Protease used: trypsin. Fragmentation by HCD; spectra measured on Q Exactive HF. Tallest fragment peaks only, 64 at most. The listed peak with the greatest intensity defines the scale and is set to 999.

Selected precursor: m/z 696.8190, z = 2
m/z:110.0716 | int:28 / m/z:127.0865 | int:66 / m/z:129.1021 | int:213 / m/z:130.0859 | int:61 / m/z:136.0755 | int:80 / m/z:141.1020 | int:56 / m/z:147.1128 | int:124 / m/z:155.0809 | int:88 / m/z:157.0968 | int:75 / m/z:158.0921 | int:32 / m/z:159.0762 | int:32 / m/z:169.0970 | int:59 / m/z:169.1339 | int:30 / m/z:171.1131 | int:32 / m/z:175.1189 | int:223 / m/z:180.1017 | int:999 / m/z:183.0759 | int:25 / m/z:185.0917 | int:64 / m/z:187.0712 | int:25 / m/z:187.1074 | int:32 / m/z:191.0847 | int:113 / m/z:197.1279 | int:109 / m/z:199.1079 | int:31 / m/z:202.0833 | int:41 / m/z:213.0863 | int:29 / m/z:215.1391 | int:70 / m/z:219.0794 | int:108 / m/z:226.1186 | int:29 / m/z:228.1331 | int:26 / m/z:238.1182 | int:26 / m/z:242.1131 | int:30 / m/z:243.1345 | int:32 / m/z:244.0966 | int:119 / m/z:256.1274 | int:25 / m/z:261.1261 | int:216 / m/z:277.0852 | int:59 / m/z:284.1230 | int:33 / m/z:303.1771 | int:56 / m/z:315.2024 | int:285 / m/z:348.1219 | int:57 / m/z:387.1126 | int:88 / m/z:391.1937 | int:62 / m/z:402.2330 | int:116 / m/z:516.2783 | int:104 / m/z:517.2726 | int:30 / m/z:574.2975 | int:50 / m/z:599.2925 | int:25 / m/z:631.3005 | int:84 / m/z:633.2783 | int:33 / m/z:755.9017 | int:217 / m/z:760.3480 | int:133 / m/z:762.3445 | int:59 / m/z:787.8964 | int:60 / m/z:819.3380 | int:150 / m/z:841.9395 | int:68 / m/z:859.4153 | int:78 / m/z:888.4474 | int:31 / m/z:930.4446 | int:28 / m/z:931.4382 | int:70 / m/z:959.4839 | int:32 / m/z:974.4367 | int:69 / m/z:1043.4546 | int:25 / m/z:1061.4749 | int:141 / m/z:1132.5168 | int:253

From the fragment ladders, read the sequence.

Neutral precursor mass: 1391.623 Da, from m/z 696.8190 at charge 2+.

The y ladder begins at 19.018 (water plus a proton) and is read from the C-terminus:
y1 147.1128: +128.0950 = K
y3 315.2024: +168.0896 = perhaps A + P (order unknown)
y4 402.2330: +87.0306 = S
y5 516.2783: +114.0453 = N
y6 631.3005: +115.0222 = D
y7 760.3480: +129.0475 = E
y8 859.4153: +99.0673 = V
y9 974.4367: +115.0214 = D
y10 1061.4749: +87.0382 = S
y11 1132.5168: +71.0419 = A
Subtract the last y ion from the whole peptide (MH+): 260.11 = perhaps L/I + M(+15.99), or P + Y (order unknown)

Combined: <260.11>ASDVEDNS<168.0896>K. These steps give only the mass of each gap.

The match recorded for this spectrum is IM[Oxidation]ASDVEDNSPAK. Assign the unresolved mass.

- IM[Oxidation]: calculated 260.119, observed 260.11
- PA: calculated 168.090, observed 168.0896
The peptide's calculated mass is 1391.624 Da.

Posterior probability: 0.99
Annotated peaks: {"y1 +K": 147.1128, "y3 +PA": 315.2024, "y4 +S": 402.2330, "y5 +N": 516.2783, "y6 +D": 631.3005, "y7 +E": 760.3480, "y8 +V": 859.4153, "y9 +D": 974.4367, "y10 +S": 1061.4749, "y11 +A": 1132.5168, "b2 +IM[Oxidation]": 261.1261, "y1-H2O": 129.1021, "y1-NH3": 130.0859, "y10-H2O": 1043.4546, "b2-CH4SO": 197.1279, "int. SPA-H2O": 238.1182, "int. SPA": 256.1274}